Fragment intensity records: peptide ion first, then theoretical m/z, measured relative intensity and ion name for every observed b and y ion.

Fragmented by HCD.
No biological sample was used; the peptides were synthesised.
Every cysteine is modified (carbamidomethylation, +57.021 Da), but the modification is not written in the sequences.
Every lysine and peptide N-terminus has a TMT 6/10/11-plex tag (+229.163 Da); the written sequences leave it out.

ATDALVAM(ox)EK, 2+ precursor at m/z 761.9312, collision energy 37
301.207 / 365 (b1)
376.276 / 442 (y1)
402.255 / 154 (b2)
505.318 / 211 (y2)
517.282 / 999 (b3)
588.319 / 557 (b4)
652.354 / 58 (y3)
701.403 / 672 (b5)
723.391 / 96 (y4)
800.472 / 442 (b6)
822.459 / 38 (y5)
871.509 / 307 (b7)
1006.580 / 38 (y7)

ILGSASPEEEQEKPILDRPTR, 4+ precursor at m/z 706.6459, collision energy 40
175.119 / 370 (y1)
265.164 / 629 (y4²⁺)
276.167 / 20 (y2)
322.677 / 30 (y5²⁺)
343.254 / 739 (b1)
373.219 / 579 (y3)
379.219 / 20 (y6²⁺)
442.280 / 120 (y9³⁺)
456.338 / 400 (b2)
484.288 / 130 (y8²⁺)
485.294 / 70 (y10³⁺)
513.360 / 450 (b3)
527.981 / 80 (y11³⁺)
529.320 / 490 (y4)
570.995 / 70 (y12³⁺)
600.392 / 999 (b4)
614.009 / 90 (y13³⁺)
644.347 / 20 (y5)
657.023 / 20 (y14³⁺)
662.917 / 130 (y9²⁺)
671.429 / 759 (b5)
689.374 / 240 (y15³⁺)
718.385 / 60 (y16³⁺)
727.438 / 50 (y10²⁺)
757.432 / 50 (y6)
758.461 / 709 (b6)
790.082 / 20 (y19³⁺)
791.467 / 70 (y11²⁺)
827.776 / 30 (y20³⁺)
855.989 / 60 (y12²⁺)
883.822 / 30 (b20³⁺)
920.510 / 80 (y13²⁺)
929.004 / 20 (b13²⁺)
967.568 / 110 (y8)
977.530 / 20 (b14²⁺)
984.556 / 80 (b8)
985.031 / 50 (y14²⁺)
1033.558 / 130 (y15²⁺)
1034.072 / 140 (b15²⁺)
1077.074 / 40 (y16²⁺)
1112.592 / 20 (y17²⁺)
1113.599 / 40 (b9)
1148.128 / 20 (b17²⁺)
1156.108 / 10 (y18²⁺)
1184.619 / 50 (y19²⁺)
1241.161 / 30 (y20²⁺)
1242.641 / 30 (b10)
1499.743 / 10 (b12)

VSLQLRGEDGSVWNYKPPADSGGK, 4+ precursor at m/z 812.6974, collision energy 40
329.239 / 171 (b1)
376.276 / 314 (y1)
416.271 / 57 (b2)
430.737 / 86 (y7²⁺)
433.297 / 114 (y2)
463.803 / 114 (b6²⁺)
479.264 / 400 (y8²⁺)
490.319 / 143 (y3)
529.355 / 86 (b3)
556.835 / 71 (b8²⁺)
577.351 / 528 (y4)
593.326 / 43 (y12³⁺)
614.348 / 542 (b9²⁺)
642.859 / 43 (b10²⁺)
657.413 / 171 (b4)
657.893 / 71 (y9²⁺)
686.375 / 143 (b11²⁺)
692.378 / 214 (y5)
735.909 / 128 (b12²⁺)
739.424 / 71 (y10²⁺)
763.415 / 185 (y6)
764.423 / 357 (b16³⁺)
770.497 / 43 (b5)
796.446 / 71 (y11²⁺)
828.949 / 86 (b13²⁺)
860.468 / 528 (y7)
885.970 / 328 (b14²⁺)
889.486 / 86 (y12²⁺)
891.146 / 100 (b20³⁺)
957.520 / 999 (y8)
967.502 / 100 (b15²⁺)
1011.046 / 71 (y15²⁺)
1068.560 / 86 (y16²⁺)
1227.689 / 171 (b9)
1470.811 / 71 (b12)

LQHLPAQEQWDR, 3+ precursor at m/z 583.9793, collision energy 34
175.119 / 310 (y1)
290.146 / 30 (y2)
304.690 / 759 (b3²⁺)
343.254 / 110 (b1)
361.232 / 180 (b4²⁺)
409.758 / 20 (b5²⁺)
445.276 / 40 (b6²⁺)
471.313 / 699 (b2)
476.225 / 60 (y3)
509.306 / 20 (b7²⁺)
515.241 / 480 (y8²⁺)
571.783 / 50 (y9²⁺)
573.827 / 40 (b8²⁺)
604.284 / 130 (y4)
608.372 / 999 (b3)
637.856 / 20 (b9²⁺)
721.456 / 350 (b4)
733.326 / 160 (y5)
861.385 / 200 (y6)
932.422 / 230 (y7)
1029.475 / 929 (y8)

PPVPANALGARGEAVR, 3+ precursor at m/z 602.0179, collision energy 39
175.119 / 999 (y1)
327.223 / 67 (b1)
345.224 / 266 (y3)
500.288 / 67 (y10²⁺)
523.344 / 932 (b3)
531.289 / 266 (y5)
641.355 / 666 (y13²⁺)
691.434 / 266 (b5)
730.415 / 333 (b13²⁺)
739.415 / 799 (y15²⁺)
758.427 / 67 (y7)
765.933 / 333 (b14²⁺)
805.477 / 200 (b6)
815.448 / 466 (y8)
876.514 / 200 (b7)
1281.702 / 133 (y13)

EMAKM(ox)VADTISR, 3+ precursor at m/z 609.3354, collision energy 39
175.119 / 583 (y1)
262.151 / 83 (y2)
359.213 / 333 (b1)
375.235 / 83 (y3)
459.778 / 291 (b4²⁺)
476.283 / 999 (y4)
490.253 / 125 (b2)
533.295 / 125 (b5²⁺)
561.290 / 125 (b3)
582.830 / 42 (b6²⁺)
591.310 / 83 (y5)
662.347 / 125 (y6)
675.862 / 166 (b8²⁺)
726.386 / 83 (b9²⁺)
761.415 / 125 (y7)

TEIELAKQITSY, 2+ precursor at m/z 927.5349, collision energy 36
182.081 / 10 (y1)
269.113 / 20 (y2)
331.218 / 160 (b1)
460.260 / 529 (b2)
573.345 / 240 (b3)
622.387 / 480 (b7²⁺)
686.416 / 999 (b8²⁺)
702.387 / 619 (b4)
742.958 / 470 (b9²⁺)
793.482 / 290 (b10²⁺)
815.471 / 450 (b5)
836.998 / 130 (b11²⁺)
886.508 / 420 (b6)
968.561 / 170 (y6)
1039.599 / 170 (y7)
1152.683 / 130 (y8)
1243.766 / 40 (b7)
1281.725 / 130 (y9)
1371.825 / 20 (b8)
1394.809 / 80 (y10)
1523.852 / 50 (y11)